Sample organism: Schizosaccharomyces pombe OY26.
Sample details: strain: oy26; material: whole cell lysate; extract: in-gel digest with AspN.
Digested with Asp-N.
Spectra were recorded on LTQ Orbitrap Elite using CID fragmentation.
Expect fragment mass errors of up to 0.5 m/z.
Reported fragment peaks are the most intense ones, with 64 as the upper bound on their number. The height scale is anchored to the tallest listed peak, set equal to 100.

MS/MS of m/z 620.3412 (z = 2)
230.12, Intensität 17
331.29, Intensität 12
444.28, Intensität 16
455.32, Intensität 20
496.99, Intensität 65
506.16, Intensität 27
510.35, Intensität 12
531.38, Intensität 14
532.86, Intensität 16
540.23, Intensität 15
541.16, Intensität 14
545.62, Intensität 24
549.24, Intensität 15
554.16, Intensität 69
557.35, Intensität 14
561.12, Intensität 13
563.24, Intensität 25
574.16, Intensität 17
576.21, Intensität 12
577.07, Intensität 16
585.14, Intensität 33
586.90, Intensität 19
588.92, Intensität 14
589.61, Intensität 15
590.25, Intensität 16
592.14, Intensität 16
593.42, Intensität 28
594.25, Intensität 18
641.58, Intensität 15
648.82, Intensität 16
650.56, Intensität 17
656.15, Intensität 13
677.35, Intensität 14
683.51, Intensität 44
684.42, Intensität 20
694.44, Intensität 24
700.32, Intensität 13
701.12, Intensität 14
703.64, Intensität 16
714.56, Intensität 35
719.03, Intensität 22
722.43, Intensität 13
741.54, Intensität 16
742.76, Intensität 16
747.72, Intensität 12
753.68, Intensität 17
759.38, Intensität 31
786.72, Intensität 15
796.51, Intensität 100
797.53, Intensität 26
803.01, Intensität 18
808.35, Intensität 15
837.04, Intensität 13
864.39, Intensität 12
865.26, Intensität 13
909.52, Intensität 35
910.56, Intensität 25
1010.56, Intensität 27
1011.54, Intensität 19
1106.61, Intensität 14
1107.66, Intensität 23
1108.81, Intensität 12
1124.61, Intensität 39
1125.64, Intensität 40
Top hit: DHFLGLILTNP, fairly confident; alternatively HDFLGLILTNP, doubtful
The order of two neighbouring residues is in doubt.
PTMs: none; Chemical formula: C58H90N14O16; Monoisotopic mass: 1238.6659 Da; Precursor error: +1.6 ppm; Bonds covered: 5 of 10; Protein: Squalene epoxidase erg1 (erg1, Q9C1W3); Protein positions: 186-196; Organism: Schizosaccharomyces pombe; Observed mass: 1238.668 Da
Fragment assignments (best match): b7 = 796.51; b6 = 683.51; y10 = 1124.61; b8 = 909.52; b9 = 1010.56; b7 iso1 = 797.53; b8 iso1 = 910.56; y10-NH3 or b10-NH3 = 1107.66; b6 iso1 = 684.42; b9 iso1 = 1011.54; y2 = 230.12; y4 = 444.28; y5 = 557.35; b10-H2O or y10-H2O = 1106.61; y3 = 331.29